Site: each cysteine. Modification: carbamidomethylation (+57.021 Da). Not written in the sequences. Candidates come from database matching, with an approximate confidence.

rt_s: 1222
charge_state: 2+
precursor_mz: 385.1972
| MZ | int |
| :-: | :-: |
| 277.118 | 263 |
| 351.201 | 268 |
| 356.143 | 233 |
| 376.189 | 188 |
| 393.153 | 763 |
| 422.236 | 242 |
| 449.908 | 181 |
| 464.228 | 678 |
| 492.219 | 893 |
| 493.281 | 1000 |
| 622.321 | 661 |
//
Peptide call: FEAAGFK - 0.99
Precursor error: -1.0 ppm
Share of listed intensity explained: 49%
Bonds covered: 4 of 6
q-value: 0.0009
Source protein: Nucleoside diphosphate kinase (ndk, P0A764)
Species: Escherichia coli
Stretches of unproven order: G5-K7
Peak annotations:
| m/z | ion |
|---|---|
| 277.118 | b2+ |
| 351.201 | y3+ |
| 376.189 | precursor-H2O++ |
| 422.236 | y4+ |
| 493.281 | y5+ |
| 622.321 | y6+ |

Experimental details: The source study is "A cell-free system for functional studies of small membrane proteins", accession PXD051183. The material is from Escherichia coli. Anti-FLAG co-IP eluates in SLS, reduced with TCEP, alkylated with iodoacetamide, SP3 trypsin digestion, C18 cleanup; nanoLC C18 40 min gradient on Orbitrap Exploris 480, data-dependent MS/MS. The sample: extract: anti-FLAG magnetic bead pull-down. Digested with trypsin. Mass spectrometer: Orbitrap Exploris 480.